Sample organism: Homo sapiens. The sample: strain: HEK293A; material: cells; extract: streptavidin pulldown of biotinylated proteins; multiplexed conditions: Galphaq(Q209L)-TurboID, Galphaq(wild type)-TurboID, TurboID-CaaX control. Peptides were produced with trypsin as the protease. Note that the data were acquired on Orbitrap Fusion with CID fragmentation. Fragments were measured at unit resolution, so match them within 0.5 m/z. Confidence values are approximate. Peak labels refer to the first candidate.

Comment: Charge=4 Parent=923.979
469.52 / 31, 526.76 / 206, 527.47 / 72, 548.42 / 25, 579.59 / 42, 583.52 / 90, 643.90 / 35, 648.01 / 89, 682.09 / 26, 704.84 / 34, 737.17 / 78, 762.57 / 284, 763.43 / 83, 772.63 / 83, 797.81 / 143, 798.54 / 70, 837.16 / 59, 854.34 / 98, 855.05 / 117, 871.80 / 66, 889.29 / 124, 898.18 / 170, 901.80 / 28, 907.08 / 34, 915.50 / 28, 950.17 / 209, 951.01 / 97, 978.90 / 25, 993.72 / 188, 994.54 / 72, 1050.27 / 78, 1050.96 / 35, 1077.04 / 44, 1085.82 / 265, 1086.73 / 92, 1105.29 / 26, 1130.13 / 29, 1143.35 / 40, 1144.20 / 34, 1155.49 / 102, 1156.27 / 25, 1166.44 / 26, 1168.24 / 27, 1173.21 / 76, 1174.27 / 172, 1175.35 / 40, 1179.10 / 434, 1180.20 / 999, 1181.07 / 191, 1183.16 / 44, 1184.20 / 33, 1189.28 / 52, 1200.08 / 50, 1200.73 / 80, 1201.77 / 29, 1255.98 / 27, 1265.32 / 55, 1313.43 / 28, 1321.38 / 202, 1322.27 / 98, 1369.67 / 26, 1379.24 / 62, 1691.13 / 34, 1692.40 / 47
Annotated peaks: b3++ at 469.52; b4++ at 526.76; b5++ at 583.52; y7++ at 643.90; b6++ at 648.01; b8++ or y16+++ at 762.57; y9++ at 772.63; b9++ at 797.81; y10++ at 837.16; b10++ at 854.34; b11++ at 898.18; y12++ at 950.17; y13++ at 993.72; y14++ at 1050.27; y15++ at 1085.82; y16++ at 1143.35; y17++ at 1200.08; y19++ at 1321.38; y20-H2O++ at 1369.67
Best hit: [TMTpro]-K[TMTpro]AEDIENDALSPEEQEEC[Carbamidomethyl]K[TMTpro]NYLR
Estimated confidence: 99%
Also possible: none in contention
Modifications: a TMTpro tag on the N-terminus, a TMTpro tag on K1, carbamidomethylation on C18 and a TMTpro tag on K19
Chemical formula: C139[13C]21H257N35[15N]6O55S
Share of listed intensity explained: 37%
Cleavages seen: 12 of 22
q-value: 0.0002
Protein's organism: Homo sapiens
Measured neutral mass: 3691.887 Da
Order not fixed by the main ion series: K1-E3, P12-E13, Q15-E16, E17-R23